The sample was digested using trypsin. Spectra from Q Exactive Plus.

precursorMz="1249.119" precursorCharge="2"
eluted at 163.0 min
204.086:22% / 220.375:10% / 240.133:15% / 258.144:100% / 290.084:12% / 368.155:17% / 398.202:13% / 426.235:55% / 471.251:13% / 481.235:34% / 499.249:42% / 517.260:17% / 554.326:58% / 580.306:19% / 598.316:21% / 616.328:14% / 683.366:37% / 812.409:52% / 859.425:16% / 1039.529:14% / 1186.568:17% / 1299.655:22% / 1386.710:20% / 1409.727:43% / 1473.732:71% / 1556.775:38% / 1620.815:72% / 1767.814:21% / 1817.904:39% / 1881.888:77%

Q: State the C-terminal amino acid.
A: A, that is, alanine.

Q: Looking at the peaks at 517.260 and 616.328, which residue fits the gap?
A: The residue mass of valine (V) is 99.068, which matches the gap of 99.068.

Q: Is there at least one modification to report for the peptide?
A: Yes, report oxidation on M14.

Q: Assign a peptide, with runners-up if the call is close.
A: SAGTSLVNFFSSLM[Oxidation]NLEEKPAPAA
Estimated confidence: 0.99

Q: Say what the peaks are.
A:
240.133  y3-H2O
258.144  y3
426.235  y5
499.249  b6-H2O
517.260  b6
554.326  y6
598.316  b7-H2O
616.328  b7
683.366  y7
812.409  y8
859.425  b9-H2O
1039.529  y10
1186.568  y11
1299.655  y12
1386.710  y13
1409.727  y14-CH4SO
1473.732  y14
1620.815  y15
1817.904  y17-CH4SO
1881.888  y17

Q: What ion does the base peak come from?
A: Ion y3 is the peak at m/z 258.144: the last 3 residues (PAA), charge 1+.

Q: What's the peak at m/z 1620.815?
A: That's y15 at m/z 1620.815, in other words the last 15 residues (FSSLMNLEEKPAPAA), charge 1+.

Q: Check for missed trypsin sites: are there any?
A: None.